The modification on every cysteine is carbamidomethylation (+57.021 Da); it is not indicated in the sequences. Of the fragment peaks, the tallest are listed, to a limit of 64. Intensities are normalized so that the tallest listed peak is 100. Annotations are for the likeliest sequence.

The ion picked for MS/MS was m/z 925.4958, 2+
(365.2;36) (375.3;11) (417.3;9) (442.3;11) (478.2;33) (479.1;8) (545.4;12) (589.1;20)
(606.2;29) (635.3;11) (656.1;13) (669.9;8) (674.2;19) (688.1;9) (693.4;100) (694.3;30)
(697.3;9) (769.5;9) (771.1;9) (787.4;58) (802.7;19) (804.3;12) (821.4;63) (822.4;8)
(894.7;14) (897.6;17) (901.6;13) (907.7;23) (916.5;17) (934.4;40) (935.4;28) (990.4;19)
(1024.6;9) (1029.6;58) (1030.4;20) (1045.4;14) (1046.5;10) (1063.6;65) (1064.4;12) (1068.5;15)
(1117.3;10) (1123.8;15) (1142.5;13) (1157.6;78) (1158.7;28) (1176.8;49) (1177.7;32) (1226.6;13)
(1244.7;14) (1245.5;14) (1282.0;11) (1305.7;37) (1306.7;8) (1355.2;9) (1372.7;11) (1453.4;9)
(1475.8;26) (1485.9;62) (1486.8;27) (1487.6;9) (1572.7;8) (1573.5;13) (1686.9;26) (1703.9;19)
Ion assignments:
y3 365.2
b3 375.3
y4 478.2
y4 isotope 479.1
b5 545.4
y5 606.2
b6 674.2
y6 693.4
y6 isotope 694.3
b7-H2O 769.5
b7 787.4
y7-NH3 804.3
y7 821.4
y7 isotope 822.4
y8 934.4
y8 isotope 935.4
b9 1029.6
b9 isotope 1030.4
y9 1063.6
y9 isotope 1064.4
b10 1157.6
y10 1176.8
y10 isotope 1177.7
b11-H2O 1226.6
b11 1244.7
y11 1305.7
y11 isotope 1306.7
b12 1372.7
y13 1475.8
b13 1485.9
b13 isotope 1486.8
b14 1572.7
b15-NH3 1686.9
b15 1703.9
Best candidate: VFQGLEIELQSQLSMK
Estimated confidence: high, 90%
Elemental formula: C82H136N20O26S
Error: +6.2 ppm
Explained intensity: 73%
Backbone bonds with an ion: 12 of 15
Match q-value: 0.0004
Precursor neutral mass: 1848.977 Da

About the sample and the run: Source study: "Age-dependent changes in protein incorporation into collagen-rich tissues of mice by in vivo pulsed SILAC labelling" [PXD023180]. Sample from Mus musculus. Experimental condition: treatment: pulsed SILAC heavy lysine diet. For digestion, trypsin was used. Spectra were acquired by CID fragmentation. Fragment tolerance: 0.5 m/z.